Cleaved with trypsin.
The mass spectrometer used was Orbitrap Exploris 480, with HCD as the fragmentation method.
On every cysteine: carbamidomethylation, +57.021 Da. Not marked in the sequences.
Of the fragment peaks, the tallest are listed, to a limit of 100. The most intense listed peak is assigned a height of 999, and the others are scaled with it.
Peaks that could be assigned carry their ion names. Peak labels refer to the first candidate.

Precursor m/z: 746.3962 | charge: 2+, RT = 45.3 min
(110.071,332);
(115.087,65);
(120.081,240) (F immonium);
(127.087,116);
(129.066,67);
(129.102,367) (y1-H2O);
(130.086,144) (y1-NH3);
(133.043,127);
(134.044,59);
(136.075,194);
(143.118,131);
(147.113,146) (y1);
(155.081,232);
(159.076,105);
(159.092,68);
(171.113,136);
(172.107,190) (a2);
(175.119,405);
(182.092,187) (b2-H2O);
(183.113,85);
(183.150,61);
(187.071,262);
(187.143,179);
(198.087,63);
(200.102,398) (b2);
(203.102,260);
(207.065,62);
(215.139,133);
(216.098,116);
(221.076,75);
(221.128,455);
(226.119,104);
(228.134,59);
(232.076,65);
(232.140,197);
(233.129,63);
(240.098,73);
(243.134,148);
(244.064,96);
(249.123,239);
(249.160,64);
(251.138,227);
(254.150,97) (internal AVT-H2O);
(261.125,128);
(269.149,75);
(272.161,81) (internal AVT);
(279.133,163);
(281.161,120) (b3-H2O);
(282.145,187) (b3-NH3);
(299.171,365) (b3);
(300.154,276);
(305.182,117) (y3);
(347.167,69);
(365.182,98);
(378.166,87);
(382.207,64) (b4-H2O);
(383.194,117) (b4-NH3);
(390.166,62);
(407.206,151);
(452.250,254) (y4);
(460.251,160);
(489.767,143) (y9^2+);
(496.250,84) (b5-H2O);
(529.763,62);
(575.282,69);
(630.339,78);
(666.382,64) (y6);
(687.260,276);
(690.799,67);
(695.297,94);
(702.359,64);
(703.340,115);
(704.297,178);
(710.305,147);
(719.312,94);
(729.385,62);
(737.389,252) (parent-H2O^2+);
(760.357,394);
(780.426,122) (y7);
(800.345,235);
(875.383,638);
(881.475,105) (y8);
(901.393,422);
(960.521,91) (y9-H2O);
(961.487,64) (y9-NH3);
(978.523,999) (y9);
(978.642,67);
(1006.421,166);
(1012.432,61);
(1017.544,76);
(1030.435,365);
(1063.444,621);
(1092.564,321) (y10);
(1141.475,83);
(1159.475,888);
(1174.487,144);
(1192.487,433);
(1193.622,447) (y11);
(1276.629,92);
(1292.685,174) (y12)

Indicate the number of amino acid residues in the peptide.
14 residues in total.

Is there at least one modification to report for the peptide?
No, none.

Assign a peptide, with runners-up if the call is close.
QAVTNPTNTLFGTK (confidence 0.99)

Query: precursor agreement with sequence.
A theoretical m/z of 746.3937 puts the error at +3.3 ppm.

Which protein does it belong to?
BnaC02g00800D protein (BnaC02g00800D, A0A078I415, Brassica napus), residues 112 to 125; the same sequence is also encoded elsewhere (other genes: 12).